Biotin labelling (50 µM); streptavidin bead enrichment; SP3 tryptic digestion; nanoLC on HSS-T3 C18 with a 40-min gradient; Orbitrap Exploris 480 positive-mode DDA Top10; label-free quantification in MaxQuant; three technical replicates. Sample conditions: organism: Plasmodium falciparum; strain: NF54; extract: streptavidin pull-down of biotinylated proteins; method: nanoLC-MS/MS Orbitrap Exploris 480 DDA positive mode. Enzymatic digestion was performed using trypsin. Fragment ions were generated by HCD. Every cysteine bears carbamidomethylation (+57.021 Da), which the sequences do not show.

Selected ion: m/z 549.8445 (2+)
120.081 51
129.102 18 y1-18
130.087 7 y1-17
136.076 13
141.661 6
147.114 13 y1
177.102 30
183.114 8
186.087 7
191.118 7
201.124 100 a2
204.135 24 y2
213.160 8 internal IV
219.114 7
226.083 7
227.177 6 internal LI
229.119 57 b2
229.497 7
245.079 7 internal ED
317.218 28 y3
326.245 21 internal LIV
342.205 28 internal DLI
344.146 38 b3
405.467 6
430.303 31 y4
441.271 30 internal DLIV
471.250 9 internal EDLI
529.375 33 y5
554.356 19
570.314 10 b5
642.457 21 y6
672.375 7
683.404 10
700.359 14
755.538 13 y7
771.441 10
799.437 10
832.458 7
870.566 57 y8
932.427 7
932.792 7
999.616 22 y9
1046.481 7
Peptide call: VEDLIVLLGK
Assignment confidence: very high, 99%
PTMs: none | Elemental formula: C51H91N11O15 | Calculated mass: 1097.6696 Da | Error: +4.4 ppm | Bond coverage: 9 of 9 | Observed mass: 1097.674 Da | Residues whose order the peaks leave open: none